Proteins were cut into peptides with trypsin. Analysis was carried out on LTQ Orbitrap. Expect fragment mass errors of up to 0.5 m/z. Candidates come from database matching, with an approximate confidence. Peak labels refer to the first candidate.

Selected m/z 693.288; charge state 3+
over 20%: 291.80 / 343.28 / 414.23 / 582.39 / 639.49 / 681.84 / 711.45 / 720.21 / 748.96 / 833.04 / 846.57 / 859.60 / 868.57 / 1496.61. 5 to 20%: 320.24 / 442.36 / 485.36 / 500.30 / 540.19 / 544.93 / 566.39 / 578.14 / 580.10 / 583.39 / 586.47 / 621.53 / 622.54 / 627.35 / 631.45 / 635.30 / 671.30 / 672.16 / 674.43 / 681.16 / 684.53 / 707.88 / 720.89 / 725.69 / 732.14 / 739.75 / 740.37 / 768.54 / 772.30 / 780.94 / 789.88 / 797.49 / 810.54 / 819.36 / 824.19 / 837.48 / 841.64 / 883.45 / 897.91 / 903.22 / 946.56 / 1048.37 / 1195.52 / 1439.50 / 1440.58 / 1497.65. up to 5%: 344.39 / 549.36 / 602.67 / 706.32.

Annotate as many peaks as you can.
291.80 y6^2, 320.24 y7^2, 343.28 y3, 414.23 y4, 442.36 y9^2, 485.36 y5, 500.30 b5, 549.36 b10-H3PO4^2, 582.39 y6, 583.39 y6 13C, 631.45 y17^3, 639.49 y7, 671.30 b12-H3PO4^2, 711.45 b12-H2O^2, 720.21 b12^2, 739.75 b13-H2O^2, 748.96 b13^2, 768.54 y8, 780.94 y14-H2O^2, 789.88 y14^2, 797.49 b14^2 or y15-H3PO4^2, 819.36 b16-H3PO4^2, 833.04 b15^2, 837.48 y15-H2O^2, 846.57 y15^2, 859.60 b16-H2O^2, 868.57 b16^2, 883.45 y9, 903.22 y16^2, 946.56 y17^2, 1048.37 b9, 1195.52 b10, 1439.50 b12, 1440.58 b12 13C, 1496.61 b13, 1497.65 b13 13C

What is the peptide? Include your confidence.
DASLIES(ph)HDM(ox)DEGPAAPAR
ID confidence: near certain

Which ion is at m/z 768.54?
Assignment for m/z 768.54: y8, i.e. the last 8 residues (EGPAAPAR), charge 1+.